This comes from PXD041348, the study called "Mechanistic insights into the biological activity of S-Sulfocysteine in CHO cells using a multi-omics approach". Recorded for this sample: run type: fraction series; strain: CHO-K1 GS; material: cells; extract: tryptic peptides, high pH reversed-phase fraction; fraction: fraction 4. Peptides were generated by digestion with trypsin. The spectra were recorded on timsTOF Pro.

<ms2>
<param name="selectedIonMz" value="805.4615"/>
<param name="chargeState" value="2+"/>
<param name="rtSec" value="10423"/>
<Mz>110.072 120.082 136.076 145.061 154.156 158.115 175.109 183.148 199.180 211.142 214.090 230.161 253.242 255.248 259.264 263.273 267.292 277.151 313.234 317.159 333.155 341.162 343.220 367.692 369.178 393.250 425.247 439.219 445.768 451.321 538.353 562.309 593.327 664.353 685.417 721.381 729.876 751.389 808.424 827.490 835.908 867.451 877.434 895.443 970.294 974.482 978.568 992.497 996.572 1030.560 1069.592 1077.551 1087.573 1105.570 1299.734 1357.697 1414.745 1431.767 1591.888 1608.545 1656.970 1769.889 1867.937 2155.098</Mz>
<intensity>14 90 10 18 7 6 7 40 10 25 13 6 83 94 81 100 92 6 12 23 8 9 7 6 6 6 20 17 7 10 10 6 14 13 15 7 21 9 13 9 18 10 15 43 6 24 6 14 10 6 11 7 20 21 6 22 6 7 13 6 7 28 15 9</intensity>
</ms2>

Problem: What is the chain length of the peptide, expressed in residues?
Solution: 13 residues.

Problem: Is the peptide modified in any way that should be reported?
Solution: Yes. The peptide carries the following: a TMTpro tag on the N-terminus.

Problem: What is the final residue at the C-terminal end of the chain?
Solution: It is leucine or isoleucine (L/I).

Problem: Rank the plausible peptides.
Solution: [TMTpro]-NSSASGSPLLLFL (confidence 0.99)

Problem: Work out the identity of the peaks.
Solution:
- 120.082: imm. F
- 895.443: b7
- 974.482: b8-H2O
- 1105.570: b9
- 1087.573: b9-H2O
- 877.434: b7-H2O
- 992.497: b8
- 593.327: b3
- 808.424: b6
- 664.353: b4
- 867.451: a7
- 751.389: b5

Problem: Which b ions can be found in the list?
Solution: b3, b4, b5, b6, b7, b8 and b9.

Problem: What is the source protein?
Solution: NOP9 nucleolar protein (Nop9, A0A8C2MLV3), residues 317 to 329 (other genes whose proteins hold it: 1).

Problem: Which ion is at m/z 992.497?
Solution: Peak at m/z 992.497, assigned b8: the first 8 residues (NSSASGSP), charge 1+.

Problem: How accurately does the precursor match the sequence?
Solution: m/z (calc) = 805.4597; error = +2.3 ppm.